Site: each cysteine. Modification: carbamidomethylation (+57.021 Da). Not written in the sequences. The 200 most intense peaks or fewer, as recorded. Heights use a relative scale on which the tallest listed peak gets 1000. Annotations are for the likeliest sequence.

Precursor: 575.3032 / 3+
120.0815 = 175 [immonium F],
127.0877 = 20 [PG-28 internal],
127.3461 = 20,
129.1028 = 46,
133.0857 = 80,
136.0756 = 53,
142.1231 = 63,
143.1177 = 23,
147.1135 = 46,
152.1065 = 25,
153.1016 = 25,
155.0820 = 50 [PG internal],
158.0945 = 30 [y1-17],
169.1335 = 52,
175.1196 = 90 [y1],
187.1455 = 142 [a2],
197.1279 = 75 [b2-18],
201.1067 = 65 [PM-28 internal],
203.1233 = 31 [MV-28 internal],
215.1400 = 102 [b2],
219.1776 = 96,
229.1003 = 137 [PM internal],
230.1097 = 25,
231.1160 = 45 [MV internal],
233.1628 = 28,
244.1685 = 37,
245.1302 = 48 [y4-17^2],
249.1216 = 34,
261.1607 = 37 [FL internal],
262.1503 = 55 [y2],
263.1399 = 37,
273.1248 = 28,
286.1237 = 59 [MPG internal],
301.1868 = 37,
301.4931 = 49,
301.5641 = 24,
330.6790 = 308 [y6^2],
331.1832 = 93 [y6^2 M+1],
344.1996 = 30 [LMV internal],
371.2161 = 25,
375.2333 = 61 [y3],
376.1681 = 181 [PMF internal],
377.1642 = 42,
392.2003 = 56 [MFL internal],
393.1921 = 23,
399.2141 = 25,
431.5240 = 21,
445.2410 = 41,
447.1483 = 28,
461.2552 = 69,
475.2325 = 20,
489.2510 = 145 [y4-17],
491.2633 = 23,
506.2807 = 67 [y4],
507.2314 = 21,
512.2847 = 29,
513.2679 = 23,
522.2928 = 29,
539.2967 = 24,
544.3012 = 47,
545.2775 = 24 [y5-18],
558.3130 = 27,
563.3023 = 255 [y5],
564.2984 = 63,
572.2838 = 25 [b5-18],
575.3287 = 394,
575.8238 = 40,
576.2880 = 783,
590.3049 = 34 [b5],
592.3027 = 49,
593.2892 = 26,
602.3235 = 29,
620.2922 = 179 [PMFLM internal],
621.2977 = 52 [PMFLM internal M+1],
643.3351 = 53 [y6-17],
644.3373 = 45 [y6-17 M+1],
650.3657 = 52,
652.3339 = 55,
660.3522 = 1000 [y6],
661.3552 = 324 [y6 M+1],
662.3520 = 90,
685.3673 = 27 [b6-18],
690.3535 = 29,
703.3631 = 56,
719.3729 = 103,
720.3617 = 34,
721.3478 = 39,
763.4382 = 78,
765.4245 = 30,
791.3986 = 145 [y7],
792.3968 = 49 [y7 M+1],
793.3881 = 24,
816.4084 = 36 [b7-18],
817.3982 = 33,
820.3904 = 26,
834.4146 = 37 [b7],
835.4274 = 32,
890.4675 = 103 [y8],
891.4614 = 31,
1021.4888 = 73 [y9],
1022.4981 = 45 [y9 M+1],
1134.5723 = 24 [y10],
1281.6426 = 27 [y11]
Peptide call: LTPMFLMVMPGMISR
Reliability: almost certain
Mods: none; Backbone bonds with an ion: 12 of 14; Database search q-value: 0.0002; Protein: Sodium/glucose cotransporter 2 (SLC5A2, P31639); Organism: Homo sapiens; Precursor neutral mass: 1722.888 Da; Order not fixed by the main ion series: L1-T2, P3-M4

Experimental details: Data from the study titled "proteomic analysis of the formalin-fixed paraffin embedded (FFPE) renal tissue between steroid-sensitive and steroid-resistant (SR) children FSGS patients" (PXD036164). The sample was taken from Homo sapiens. Experimental condition: material: kidney biopsy, formalin-fixed paraffin-embedded; clinical group: focal segmental glomerulosclerosis (children). The digesting enzyme was trypsin. Data were collected with HCD fragmentation on Q Exactive HF.